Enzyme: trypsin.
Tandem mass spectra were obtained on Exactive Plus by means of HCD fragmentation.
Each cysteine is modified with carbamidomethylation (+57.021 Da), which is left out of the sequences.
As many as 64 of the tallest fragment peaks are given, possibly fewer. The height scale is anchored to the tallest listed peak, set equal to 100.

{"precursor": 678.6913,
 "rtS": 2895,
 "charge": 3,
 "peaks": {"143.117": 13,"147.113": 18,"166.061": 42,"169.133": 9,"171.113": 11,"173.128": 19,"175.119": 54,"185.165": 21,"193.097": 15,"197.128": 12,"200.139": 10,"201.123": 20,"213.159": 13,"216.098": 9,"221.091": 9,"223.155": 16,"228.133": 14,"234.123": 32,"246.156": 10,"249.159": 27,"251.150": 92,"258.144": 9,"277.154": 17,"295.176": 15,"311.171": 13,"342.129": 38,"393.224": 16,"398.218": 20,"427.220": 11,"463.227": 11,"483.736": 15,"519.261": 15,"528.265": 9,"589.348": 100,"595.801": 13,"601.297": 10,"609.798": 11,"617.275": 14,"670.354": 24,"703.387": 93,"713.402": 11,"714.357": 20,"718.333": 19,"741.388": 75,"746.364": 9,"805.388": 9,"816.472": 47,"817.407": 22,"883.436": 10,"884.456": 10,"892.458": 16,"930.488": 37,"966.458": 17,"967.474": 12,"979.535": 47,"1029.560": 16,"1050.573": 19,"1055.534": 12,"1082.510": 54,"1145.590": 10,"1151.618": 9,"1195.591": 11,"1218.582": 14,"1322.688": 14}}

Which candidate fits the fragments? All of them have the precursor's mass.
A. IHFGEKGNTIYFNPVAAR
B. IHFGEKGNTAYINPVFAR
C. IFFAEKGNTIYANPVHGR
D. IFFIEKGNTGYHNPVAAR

The answer is B. Matched b and y fragment ions: 10 for A, 19 for B, 2 for C and 4 for D.

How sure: 99%
What each peak is: 169.133 -> int. PV-CO | 175.119 -> y1 | 197.128 -> int. PV | 200.139 -> int. IN-CO | 216.098 -> int. NT | 223.155 -> a2 | 228.133 -> int. IN | 246.156 -> y2 | 249.159 -> int. YI-CO | 251.150 -> b2 | 258.144 -> int. EK | 277.154 -> int. YI | 295.176 -> y5(2+) | 311.171 -> int. NPV | 393.224 -> y3 | 398.218 -> b3 | 519.261 -> b10-H2O(2+) | 528.265 -> b10(2+) | 589.348 -> y5 | 609.798 -> b11(2+) | 703.387 -> y6 | 714.357 -> b13-H2O(2+) | 816.472 -> y7 | 883.436 -> b8 | 892.458 -> y16(2+) | 979.535 -> y8 | 1050.573 -> y9 | 1055.534 -> b10 | 1151.618 -> y10 | 1218.582 -> b11 | 1322.688 -> y12
Further peaks fit a co-eluting peptide: LSQVLVEEGLDR, charge 2, m/z 679.37; its peaks: 201.123 -> b2 | 718.333 -> y6 | 817.407 -> y7 | 930.488 -> y8 | 1029.560 -> y9